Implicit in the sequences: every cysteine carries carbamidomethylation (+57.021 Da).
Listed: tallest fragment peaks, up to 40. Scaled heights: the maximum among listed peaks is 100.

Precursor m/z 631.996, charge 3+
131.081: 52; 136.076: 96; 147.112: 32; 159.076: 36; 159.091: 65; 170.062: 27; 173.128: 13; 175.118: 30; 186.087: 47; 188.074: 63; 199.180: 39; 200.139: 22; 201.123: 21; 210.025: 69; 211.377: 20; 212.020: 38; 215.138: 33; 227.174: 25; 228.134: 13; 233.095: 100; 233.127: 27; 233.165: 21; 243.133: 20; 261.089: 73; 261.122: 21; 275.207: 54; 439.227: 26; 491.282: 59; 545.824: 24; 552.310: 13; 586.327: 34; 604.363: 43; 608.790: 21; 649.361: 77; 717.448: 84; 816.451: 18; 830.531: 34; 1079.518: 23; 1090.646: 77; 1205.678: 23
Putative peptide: MEANLEDPYILITDKK at M+1
ID confidence: 90%
Mods: none
Formula: C84H137N19O28S
Explained intensity: 59%
Backbone bonds with an ion: 9 of 15
Order not shown by the fragments: M1-E2, A3-E6, P8-Y9, T13-D14
Peak identities: y1 (147.112); y2 (275.207); y4 (491.282); y5 (604.363); y6 (717.448); y7 (830.531); y9 (1090.646); y9²⁺ (545.824); y10 (1205.678); b2 (261.089); a2 (233.095); int(AN) (186.087); int(IL-CO) (199.180); int(NL-CO) (200.139); int(IT) (215.138); int(IL) (227.174); int(NL) (228.134); int(PY-CO) (233.127); int(LE) (243.133); int(PY) (261.122); Imm-Y (136.076)

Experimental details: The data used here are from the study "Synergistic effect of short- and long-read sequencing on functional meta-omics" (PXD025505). Sample details: organism: human gut metagenome; material: feces; clinical group: healthy; extract: protein fraction from sequential DNA/RNA/protein extraction, in-gel tryptic digest. The enzyme used for digestion was trypsin. Acquisition was done on Q Exactive HF.